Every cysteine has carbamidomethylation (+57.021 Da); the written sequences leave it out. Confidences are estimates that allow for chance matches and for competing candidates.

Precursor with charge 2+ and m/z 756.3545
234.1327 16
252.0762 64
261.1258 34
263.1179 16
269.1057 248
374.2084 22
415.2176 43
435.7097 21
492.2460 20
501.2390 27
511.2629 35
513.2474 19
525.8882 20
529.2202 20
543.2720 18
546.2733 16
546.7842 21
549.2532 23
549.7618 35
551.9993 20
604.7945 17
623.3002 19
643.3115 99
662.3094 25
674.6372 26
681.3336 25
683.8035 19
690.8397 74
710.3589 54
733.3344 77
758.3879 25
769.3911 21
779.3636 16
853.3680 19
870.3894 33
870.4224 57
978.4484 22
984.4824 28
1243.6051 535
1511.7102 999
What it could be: {"MHPYLHAQSQGDK": "99%"}
Chemical formula: C65H98N20O20S
Precursor mass error: -2.8 ppm
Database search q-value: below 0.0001
Source protein: Long-chain-fatty-acid--CoA ligase (CCNA_00993, A0A0H3C678)
Position in protein: 1-13
Organism: Caulobacter vibrioides
Precursor neutral mass: 1510.694 Da
Stretches of unproven order: P3-Y4, S9-K13
Annotation:
b2: 269.1057
int(PYL): 374.2084
y8^2+: 435.7097
y9^2+: 492.2460
int(HPYL): 511.2629
b4: 529.2202
y6: 662.3094
y12^2+: 690.8397
int(PYLHAQ): 710.3589
y7: 733.3344
b6: 779.3636
y8-17: 853.3680
b8: 978.4484
y11: 1243.6051
precursor: 1511.7102

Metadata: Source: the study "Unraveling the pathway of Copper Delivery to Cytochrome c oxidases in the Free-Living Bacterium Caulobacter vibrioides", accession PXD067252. Sampled organism(s): Caulobacter vibrioides NA1000. Sample details: strain: NA1000; material: whole cells. Enzymatic digestion was performed using trypsin. Data were collected on timsTOF Pro.